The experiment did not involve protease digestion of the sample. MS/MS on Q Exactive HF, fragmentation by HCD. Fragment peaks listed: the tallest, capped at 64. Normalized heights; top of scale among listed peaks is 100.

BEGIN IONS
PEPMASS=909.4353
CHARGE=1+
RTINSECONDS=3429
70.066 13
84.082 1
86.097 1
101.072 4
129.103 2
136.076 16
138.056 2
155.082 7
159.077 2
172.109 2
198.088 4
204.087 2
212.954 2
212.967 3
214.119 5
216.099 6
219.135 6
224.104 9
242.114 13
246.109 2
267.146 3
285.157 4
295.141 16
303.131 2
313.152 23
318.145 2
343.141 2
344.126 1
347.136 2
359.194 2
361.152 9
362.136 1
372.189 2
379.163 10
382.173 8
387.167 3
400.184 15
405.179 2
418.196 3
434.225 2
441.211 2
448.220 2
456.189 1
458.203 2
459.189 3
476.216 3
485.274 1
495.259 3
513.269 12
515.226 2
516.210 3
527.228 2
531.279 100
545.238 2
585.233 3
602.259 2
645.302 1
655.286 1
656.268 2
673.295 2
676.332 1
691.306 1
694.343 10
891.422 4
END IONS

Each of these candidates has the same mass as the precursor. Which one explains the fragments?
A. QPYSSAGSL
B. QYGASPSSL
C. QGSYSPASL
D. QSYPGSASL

Final answer: D, QSYPGSASL. Ion types: b and y; matched: 4 for A, 2 for B, 2 for C and 8 for D.

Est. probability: 99%
Peak labels: 70.066 = immonium P, 86.097 = immonium L/I, 101.072 = a1, 136.076 = immonium Y, 155.082 = int PG, 159.077 = int SA, 216.099 = b2, 219.135 = y2, 224.104 = int PGS-H2O, 242.114 = int PGS, 246.109 = int SAS, 303.131 = int GSAS, 313.152 = int PGSA, 318.145 = int YPG, 359.194 = y4-H2O, 379.163 = b3, 400.184 = int PGSAS, 405.179 = int SYPG, 434.225 = y5, 448.220 = a4, 458.203 = b4-H2O, 459.189 = b4-NH3, 476.216 = b4, 513.269 = y6-H2O, 515.226 = b5-H2O, 516.210 = b5-NH3, 531.279 = y6, 602.259 = b6-H2O, 673.295 = b7-H2O, 676.332 = y7-H2O, 691.306 = b7, 694.343 = y7, 891.422 = precursor-H2O